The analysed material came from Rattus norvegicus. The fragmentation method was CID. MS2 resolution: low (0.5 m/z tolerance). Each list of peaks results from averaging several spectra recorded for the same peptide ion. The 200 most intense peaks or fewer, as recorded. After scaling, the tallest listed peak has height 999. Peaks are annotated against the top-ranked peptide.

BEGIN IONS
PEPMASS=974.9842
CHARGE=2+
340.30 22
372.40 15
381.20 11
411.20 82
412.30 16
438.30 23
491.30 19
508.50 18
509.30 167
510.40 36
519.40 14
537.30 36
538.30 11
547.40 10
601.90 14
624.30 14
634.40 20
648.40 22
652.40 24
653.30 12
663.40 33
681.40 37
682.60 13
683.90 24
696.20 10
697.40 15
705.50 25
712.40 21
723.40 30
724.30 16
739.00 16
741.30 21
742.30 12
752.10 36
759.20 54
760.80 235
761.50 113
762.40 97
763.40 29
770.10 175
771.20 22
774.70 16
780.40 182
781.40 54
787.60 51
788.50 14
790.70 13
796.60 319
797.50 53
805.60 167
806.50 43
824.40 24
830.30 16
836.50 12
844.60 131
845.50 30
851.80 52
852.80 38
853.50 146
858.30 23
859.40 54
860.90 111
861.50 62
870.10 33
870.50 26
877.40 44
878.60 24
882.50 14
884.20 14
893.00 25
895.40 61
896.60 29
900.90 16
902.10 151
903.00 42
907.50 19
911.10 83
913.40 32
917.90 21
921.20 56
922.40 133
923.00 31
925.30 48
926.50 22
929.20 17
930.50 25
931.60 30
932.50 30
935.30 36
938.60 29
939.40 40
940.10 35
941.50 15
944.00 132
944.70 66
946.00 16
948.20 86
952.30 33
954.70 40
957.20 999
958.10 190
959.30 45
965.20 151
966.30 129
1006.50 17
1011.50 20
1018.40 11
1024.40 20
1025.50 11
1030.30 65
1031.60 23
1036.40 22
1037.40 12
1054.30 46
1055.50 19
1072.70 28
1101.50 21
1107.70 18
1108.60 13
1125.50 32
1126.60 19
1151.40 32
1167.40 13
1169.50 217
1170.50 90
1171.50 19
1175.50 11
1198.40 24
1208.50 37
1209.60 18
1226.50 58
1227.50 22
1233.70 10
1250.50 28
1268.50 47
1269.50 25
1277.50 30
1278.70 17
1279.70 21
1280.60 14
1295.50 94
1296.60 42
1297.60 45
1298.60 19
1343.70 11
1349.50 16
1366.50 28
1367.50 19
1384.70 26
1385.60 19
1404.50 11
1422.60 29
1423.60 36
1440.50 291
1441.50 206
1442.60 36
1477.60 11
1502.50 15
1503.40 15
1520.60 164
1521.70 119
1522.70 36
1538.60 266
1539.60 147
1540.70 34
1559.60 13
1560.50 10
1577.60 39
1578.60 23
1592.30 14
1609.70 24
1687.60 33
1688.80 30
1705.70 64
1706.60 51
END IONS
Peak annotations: y4 at 509.30, y6 +GD at 681.40, y7 +V at 780.40, y8 +D at 895.40, y9 +E at 1024.40, y10 +T at 1125.50, y11 +T at 1226.50, y13 +SA at 1384.70, y15 +PG at 1538.60, y15++ at 770.10, y16 +A at 1609.70, y16++ at 805.60, b3 +PLE at 340.30, b4 +A at 411.20, b7 +PGS at 652.40, b8 +A at 723.40, b9 +T at 824.40, b10 +T at 925.30, b11 +E at 1054.30, b12 +D at 1169.50, b13 +V at 1268.50, b15 +GD at 1440.50, b16 +H at 1577.60, b17 +K at 1705.70, b17++ at 853.50, b18++ +P at 902.10, y8-H2O at 877.40, y11-H2O at 1208.50, y13-H2O at 1366.50, y15-H2O at 1520.60, y15-H2O++ at 760.80, y16-H2O++ at 796.60, y17-H2O++ at 860.90, b11-H2O at 1036.40, b12-H2O at 1151.40, b13-H2O at 1250.50, b15-H2O at 1422.60, a6 at 537.30, b4 13C at 412.30, y4 13C at 510.40, b7 13C at 653.30, y6 13C at 682.60, b8 13C at 724.30, y7 13C at 781.40, y8-H2O 13C at 878.60, y8 13C at 896.60, y9 13C at 1025.50, b11-H2O 13C at 1037.40, b11 13C at 1055.50, y10 13C at 1126.60, b12 13C at 1170.50, y11-H2O 13C at 1209.60, y11 13C at 1227.50, b13 13C at 1269.50, y13-H2O 13C at 1367.50, y13 13C at 1385.60, y15-H2O 13C at 1521.70, y15 13C at 1539.60, b16 13C at 1578.60, b17 13C at 1706.60
Plausible peptides:
* PLEAPGSATTEDVGDHKPK [99%]
Share of listed intensity explained: 46%
Species: Rattus norvegicus
Order not fixed by the main ion series: P1-E3, P5-G6, G14-D15